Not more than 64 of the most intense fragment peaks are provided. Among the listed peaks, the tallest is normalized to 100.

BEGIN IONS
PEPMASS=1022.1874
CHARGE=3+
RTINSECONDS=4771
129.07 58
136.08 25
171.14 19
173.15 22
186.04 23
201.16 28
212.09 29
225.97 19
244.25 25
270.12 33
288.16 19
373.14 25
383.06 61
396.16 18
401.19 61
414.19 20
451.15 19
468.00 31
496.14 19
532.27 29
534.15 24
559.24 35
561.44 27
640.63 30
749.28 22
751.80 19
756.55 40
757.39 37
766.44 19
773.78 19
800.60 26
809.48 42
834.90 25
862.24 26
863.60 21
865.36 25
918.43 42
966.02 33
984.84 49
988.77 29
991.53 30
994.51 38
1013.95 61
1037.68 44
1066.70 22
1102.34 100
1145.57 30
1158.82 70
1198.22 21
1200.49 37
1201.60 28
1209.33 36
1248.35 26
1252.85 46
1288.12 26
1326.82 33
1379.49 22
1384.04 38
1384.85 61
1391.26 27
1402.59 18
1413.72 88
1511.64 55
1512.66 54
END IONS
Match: LGKDFSTIESQLQDTQELLQEETRQK
Certainty: 99%
Molecular formula: C130H214N36O49
Calculated mass: 3063.5360 Da
Mass error: +1.4 ppm
Share of listed intensity explained: 36%
Protein: Myosin-9 (myh9.S, A0A1L8GGP5)
Protein's organism: Xenopus laevis
What each peak is:
- y1-H2O, 129.07
- b2, 171.14
- b4-H2O or y6^2, 396.16
- b4, 414.19
- b9^2, 496.14
- y4, 532.27
- b5, 561.44
- b7, 749.28
- y12^2, 751.80
- y13-H2O^2 or y20-H2O^3, 800.60
- y13^2, 809.48
- b8, 862.24
- y7, 918.43
- y25^3, 984.84
- b9, 991.53
- y17^2, 1037.68
- y18^2, 1102.34
- y19^2, 1158.82
- y20^2, 1209.33
- y21^2, 1252.85
- y23^2, 1384.04

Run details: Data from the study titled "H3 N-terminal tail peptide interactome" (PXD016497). The sample comes from Xenopus laevis. The study asks why the histone variant H3.3, and in particular its serine 31, is required for Xenopus gastrulation. Biotinylated H3.3 N-terminal tail peptides (wild type, S31A, phospho-mimic S31D) were used as baits in pull-downs from interphase or mitotic Xenopus egg extracts to identify proteins attracted or repelled by the S31 change. Sample details: material: egg extract; extract: biotinylated H3.3 N-terminal tail peptide pull-down, streptavidin beads. Digestion: trypsin. Spectra were recorded on Orbitrap Fusion using HCD fragmentation. Low-resolution MS/MS; allow 0.5 m/z on fragment masses.